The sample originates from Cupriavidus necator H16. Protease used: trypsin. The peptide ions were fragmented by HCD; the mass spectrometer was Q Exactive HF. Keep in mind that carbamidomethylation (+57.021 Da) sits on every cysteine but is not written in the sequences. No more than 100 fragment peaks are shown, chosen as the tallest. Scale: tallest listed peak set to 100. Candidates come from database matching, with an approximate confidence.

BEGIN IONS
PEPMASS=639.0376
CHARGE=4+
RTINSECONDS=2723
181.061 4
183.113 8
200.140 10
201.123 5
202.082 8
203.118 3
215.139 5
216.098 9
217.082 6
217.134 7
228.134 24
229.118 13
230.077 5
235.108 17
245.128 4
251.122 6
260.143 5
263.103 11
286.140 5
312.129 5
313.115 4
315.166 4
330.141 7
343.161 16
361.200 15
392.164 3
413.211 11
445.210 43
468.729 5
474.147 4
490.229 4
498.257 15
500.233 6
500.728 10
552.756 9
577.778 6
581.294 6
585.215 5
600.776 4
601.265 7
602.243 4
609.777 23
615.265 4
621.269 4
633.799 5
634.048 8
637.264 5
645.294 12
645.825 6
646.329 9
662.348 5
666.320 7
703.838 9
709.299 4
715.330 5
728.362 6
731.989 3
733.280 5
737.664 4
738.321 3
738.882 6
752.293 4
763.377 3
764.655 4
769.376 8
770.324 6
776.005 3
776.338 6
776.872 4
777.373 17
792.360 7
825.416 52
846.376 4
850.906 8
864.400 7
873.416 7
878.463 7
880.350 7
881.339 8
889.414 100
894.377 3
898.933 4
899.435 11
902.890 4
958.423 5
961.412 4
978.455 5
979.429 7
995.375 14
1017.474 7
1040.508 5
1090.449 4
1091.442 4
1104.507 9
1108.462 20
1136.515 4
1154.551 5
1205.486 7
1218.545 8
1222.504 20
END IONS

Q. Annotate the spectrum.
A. 361.200: y2; 498.257: y3; 645.294: y4; 792.360: y5; 889.414: y6; 445.210: y6 2+; 1017.474: y7; 1104.507: y8; 552.756: y8 2+; 1218.545: y9; 609.777: y9 2+; 666.320: y10 2+; 902.890: y14 2+; 737.664: y17 3+; 776.005: y18 3+; 228.134: b3; 343.161: b4; 490.229: b5; 621.269: b6; 864.400: b8; 1108.462: b10; 1222.504: b11; 581.294: y4-CH4SO; 728.362: y5-CH4SO; 825.416: y6-CH4SO; 413.211: y6-CH4SO 2+; 500.728: y7-NH3 2+; 1040.508: y8-CH4SO; 1154.551: y9-CH4SO; 577.778: y9-CH4SO 2+; 600.776: y9-H2O 2+; 601.265: y9-NH3 2+; 894.377: y14-NH3 2+; 958.423: y15-NH3 2+; 846.376: b8-H2O; 961.412: b9-H2O; 1090.449: b10-H2O; 1091.442: b10-NH3; 1205.486: b11-NH3; 200.140: a3; 315.166: a4; 201.123: internal-LD-CO; 202.082: internal-NS; 216.098: internal-SQ; 217.134: internal-PF-CO; 229.118: internal-LD; 235.108: internal-DF-CO; 245.128: internal-PF; 260.143: internal-MK; 263.103: internal-DF; 286.140: internal-GLD; 312.129: internal-NSQ-H2O; 330.141: internal-NSQ; 392.164: internal-PFM(+15.99); 474.147: internal-DDEN; 776.338: y18 3+ 13C

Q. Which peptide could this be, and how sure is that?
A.
- GGLDFMKDDENINSQPFM(+15.99)HWR	firm, 99%

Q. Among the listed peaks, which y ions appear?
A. y2, y3, y4, y5, y6, y7, y8, y9, y10, y14, y17 and y18.